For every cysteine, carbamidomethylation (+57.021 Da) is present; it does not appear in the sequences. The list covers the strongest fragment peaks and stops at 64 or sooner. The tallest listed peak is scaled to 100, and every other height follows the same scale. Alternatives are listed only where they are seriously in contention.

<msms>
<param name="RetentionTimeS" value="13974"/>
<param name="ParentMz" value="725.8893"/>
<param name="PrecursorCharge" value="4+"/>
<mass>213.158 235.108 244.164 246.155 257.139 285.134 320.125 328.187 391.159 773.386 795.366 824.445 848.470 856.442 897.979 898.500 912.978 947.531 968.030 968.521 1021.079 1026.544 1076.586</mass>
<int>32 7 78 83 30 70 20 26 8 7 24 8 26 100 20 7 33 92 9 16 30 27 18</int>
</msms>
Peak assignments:
mz,ion
246.155,y2 +AR
795.366,y7
856.442,y16++
912.978,y17++ +L
1026.544,y19++ +NI
213.158,b2 +IV
328.187,b3 +D
1076.586,b10
824.445,y16-CH4SO++
320.125,internal DFG
391.159,internal DFGA
Peptide: IVDFGAFVNILPGKDGLVHISM[Oxidation]LSDAR 0.90
Elemental formula: C131H210N34O38S | Calculated mass: 2899.5266 Da | Precursor mass error: +0.5 ppm | Explained intensity: 49% | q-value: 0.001 | Source protein: Polyribonucleotide nucleotidyltransferase (pnp, Q88DW0) | Observed mass: 2899.528 Da

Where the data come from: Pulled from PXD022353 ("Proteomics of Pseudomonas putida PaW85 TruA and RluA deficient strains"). Species of origin: Pseudomonas putida KT2440. Conditions of this sample: strain: PaW85 (KT2440 isogenic); material: whole cells; genotype: truA deletion; medium: M9 glucose + casamino acids; time: mid-log phase. The enzyme used for digestion was trypsin. The measurements were made on LTQ Orbitrap XL.